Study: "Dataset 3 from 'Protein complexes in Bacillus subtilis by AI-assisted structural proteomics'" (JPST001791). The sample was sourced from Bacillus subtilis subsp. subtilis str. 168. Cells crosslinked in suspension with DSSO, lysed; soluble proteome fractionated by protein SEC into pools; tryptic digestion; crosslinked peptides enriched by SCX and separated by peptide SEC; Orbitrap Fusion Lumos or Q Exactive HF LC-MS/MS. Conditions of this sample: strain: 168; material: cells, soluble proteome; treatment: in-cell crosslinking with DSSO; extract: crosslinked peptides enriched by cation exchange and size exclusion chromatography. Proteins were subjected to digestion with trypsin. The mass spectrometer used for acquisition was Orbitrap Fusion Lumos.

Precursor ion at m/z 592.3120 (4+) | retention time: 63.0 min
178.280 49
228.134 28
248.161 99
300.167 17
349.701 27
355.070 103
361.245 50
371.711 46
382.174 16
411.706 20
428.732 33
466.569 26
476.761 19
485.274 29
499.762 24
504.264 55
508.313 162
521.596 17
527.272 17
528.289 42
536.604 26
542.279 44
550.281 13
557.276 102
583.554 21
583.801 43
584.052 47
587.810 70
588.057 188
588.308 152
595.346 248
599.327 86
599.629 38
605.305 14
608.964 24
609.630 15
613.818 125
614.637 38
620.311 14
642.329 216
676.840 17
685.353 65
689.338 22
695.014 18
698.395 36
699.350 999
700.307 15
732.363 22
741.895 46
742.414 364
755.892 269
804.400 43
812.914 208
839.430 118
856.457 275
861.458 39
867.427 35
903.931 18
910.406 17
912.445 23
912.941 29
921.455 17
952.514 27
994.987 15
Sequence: RLSGGGAVYHDLGNLNFSFITK - 99%
PTMs: none
Formula: C107H164N30O31
Mass error: +0.4 ppm
Matched intensity: 84%
Source protein: Lipoate-protein ligase LplJ (lplJ, O07608)
Protein positions: 69-90
Protein's organism: Bacillus subtilis
Neutral mass: 2365.219 Da
Order taken from the database: R1-G6, T21-K22
Marked peaks: 699.350 [b14++], 742.414 [y6+], 856.457 [y7+], 755.892 [b15++], 595.346 [y5+], 642.329 [b13++], 812.914 [b16++], 588.057 [prec-NH3++++], 508.313 [y4+], 588.308 [prec-NH3++++ iso1], 613.818 [b12++], 839.430 [y7-NH3+], 557.276 [b11++], 248.161 [y2+], 599.327 [b7+], 587.810 [prec-H2O++++], 504.264 [b15+++], 361.245 [y3+], 371.711 [y6++], 542.279 [b16+++], 804.400 [b16-NH3++], 528.289 [b6+], 861.458 [b9+], 698.395 [b8+], 428.732 [y7++], 485.274 [y8++], 228.134 [int NL], 349.701 [b8++], 952.514 [y8-NH3+], 466.569 [b14+++], 499.762 [b10++], 476.761 [y8-NH3++], 921.455 [b18-NH3++], 300.167 [b7++], 382.174 [int FSF], 994.987 [b19-NH3++], 620.311 [b18+++], 605.305 [b12-NH3++]